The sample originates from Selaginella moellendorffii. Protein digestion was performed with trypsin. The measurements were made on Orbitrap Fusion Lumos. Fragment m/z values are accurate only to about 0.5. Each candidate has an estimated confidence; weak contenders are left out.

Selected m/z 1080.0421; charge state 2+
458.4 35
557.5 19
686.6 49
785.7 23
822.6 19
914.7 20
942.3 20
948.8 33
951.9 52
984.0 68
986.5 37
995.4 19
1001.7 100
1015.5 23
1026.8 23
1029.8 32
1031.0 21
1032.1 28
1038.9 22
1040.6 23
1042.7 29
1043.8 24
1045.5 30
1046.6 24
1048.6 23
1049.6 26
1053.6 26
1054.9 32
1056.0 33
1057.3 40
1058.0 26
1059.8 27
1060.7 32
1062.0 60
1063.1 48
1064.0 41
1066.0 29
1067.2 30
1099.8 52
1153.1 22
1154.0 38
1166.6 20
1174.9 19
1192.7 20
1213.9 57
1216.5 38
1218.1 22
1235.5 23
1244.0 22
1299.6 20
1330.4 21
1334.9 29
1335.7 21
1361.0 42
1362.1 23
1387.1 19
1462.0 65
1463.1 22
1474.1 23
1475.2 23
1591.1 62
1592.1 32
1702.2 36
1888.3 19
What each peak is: 458.4 y3 +WPR; 557.5 y4 +V; 686.6 y5 +E; 785.7 y6 +V; 914.7 y7 +E; 1042.7 y8 +Q; 1099.8 y9 +G; 1213.9 y10 +N; 1361.0 y11 +F; 1462.0 y12 +T; 1591.1 y13 +E; 951.9 y16(2+) +PTI; 995.4 y17(2+) +S; 1060.7 b10; 1474.1 b14; 1702.2 b16 +EV; 1888.3 b17 +W; 1362.1 y11 13C; 1463.1 y12 13C; 1475.2 b14 13C; 1592.1 y13 13C
Sequences that fit:
1. IGSPTIETFNGQEVEVWPR | 0.99
Modifications: none
Calculated monoisotopic mass: 2158.0695 Da
Precursor error: +0.1 ppm
Intensity explained: 36%
Bonds covered: 14 of 18
Observed mass: 2158.070 Da
Residues whose order the peaks leave open: I1-G2, P4-I6, P18-R19